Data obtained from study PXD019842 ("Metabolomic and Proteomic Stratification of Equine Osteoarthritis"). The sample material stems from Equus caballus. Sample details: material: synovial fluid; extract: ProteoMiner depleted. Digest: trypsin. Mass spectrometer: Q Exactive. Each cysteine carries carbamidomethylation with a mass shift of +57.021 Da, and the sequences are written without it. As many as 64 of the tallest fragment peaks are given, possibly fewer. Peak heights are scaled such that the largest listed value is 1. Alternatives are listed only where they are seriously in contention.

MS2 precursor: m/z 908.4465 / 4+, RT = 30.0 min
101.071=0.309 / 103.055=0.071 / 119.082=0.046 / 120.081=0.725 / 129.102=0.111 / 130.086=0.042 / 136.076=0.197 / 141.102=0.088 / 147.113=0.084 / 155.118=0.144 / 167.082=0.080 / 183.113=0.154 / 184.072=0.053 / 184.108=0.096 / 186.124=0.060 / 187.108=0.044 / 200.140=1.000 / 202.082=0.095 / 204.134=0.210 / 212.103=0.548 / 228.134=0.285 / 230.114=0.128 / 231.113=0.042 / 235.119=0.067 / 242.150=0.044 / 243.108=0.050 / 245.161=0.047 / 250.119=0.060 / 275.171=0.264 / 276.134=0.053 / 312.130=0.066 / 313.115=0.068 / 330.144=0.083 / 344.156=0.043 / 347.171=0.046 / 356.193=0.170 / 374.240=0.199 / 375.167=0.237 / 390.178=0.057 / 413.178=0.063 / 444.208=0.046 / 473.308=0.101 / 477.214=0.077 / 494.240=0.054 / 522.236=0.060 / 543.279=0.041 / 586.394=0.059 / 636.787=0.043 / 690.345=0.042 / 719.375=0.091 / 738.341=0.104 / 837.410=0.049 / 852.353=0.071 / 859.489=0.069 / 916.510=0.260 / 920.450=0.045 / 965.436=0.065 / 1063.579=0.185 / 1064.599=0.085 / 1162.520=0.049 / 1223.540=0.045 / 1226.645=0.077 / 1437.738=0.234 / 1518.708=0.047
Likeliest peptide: NIQFNYPHTSVTDVTQNSFPNYFGGSEIVVAGK (prob. 90%)
Chemical formula: C164H240N42O52; Calculated mass: 3629.7427 Da; From protein: Inter-alpha-trypsin inhibitor heavy chain 2 (ITIH2, F7DAF6); Taxon: Equus caballus; Order taken from the database: N1-I2, F4-F19, P20-N21, G25-E27
What each peak is: immonium Q 101.071, immonium F 120.081, y1-H2O 129.102, y1-NH3 130.086, immonium Y 136.076, y1 147.113, internal NS-H2O 184.072, internal PN-CO 184.108, y2-H2O 186.124, y2-NH3 187.108, a2 200.140, internal NS 202.082, y2 204.134, internal PN 212.103, b2 228.134, internal TQ 230.114, internal PH 235.119, internal IQ 242.150, internal QN 243.108, y3 275.171, internal QF 276.134, internal QNS-H2O 312.130, internal QNS 330.144, internal TQN 344.156, b3 356.193, y4 374.240, internal NYP 375.167, internal QFN 390.178, internal DVTQ 444.208, y5 473.308, internal FNYP 522.236, y6 586.394, y14^2 719.375, y9 859.489, y10 916.510, y11 1063.579, y12 1226.645, y14 1437.738